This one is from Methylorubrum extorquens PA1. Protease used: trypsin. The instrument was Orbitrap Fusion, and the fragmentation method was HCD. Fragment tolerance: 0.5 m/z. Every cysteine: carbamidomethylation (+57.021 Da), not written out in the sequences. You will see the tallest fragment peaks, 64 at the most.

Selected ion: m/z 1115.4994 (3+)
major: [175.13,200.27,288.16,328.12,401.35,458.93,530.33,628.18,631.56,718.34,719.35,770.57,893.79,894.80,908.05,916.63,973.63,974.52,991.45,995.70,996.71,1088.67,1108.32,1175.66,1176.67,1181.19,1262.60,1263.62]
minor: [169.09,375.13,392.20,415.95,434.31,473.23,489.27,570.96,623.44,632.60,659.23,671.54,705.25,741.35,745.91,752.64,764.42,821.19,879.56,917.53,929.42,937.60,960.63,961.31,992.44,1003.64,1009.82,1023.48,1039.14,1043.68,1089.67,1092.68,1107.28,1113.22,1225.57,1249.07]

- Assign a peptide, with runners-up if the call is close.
  YSPDDWNIYAAQASDGDNVSSDGPTSTELLR
ID confidence: very high, 99%
Alternatives: none close

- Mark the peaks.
  y1	175.13
y2	288.16
y3	401.35
y4	530.33
y5	631.56
y6	718.34
y8	916.63
y8++	458.93
y9	973.63
y10	1088.67
y11	1175.66
y12	1262.60
y19++	961.31
b6	764.42
b8	991.45
b10	1225.57
y5 isotope	632.60
y8 isotope	917.53
y9 isotope	974.52
y10 isotope	1089.67
y11 isotope	1176.67